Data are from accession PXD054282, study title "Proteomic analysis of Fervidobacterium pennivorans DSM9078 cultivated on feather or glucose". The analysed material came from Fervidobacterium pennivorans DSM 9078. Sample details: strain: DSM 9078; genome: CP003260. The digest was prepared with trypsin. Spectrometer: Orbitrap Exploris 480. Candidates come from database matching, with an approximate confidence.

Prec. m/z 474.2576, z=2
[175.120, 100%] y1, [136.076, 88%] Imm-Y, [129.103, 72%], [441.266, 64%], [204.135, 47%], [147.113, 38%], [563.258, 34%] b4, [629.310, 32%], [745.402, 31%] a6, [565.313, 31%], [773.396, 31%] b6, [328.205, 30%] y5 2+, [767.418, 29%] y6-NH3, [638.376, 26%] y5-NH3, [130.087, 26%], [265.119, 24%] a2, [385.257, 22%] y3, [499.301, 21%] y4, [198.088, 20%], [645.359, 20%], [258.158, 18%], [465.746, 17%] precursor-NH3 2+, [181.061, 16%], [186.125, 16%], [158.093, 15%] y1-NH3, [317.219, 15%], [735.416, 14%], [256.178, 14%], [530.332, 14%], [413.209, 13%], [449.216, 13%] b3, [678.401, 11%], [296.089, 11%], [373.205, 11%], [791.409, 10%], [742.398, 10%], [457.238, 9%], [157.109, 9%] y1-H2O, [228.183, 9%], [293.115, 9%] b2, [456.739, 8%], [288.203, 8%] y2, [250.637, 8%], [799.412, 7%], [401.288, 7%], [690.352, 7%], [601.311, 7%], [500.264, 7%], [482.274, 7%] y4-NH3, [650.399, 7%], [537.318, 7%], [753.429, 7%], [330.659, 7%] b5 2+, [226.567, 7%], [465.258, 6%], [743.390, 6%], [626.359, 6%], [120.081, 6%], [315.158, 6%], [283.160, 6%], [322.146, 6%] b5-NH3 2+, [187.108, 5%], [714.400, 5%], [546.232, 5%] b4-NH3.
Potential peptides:
- YERNPLR (secure)
Chemical formula: C41H66N14O12; Theoretical neutral mass: 946.4985 Da; Mass error: +2.3 ppm; Explained intensity: 44%; Bonds covered: 5 of 6; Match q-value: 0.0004; Organism: Fervidobacterium pennivorans; Precursor neutral mass: 946.501 Da
Probably co-isolated: RVPM[Oxidation]ELGK/2 at m/z 473.26, with y1 147.113, y2 204.135, b2 256.178, y3 317.219, b4 500.264, b5 629.310, y6 690.352, b6 742.398, b7 799.412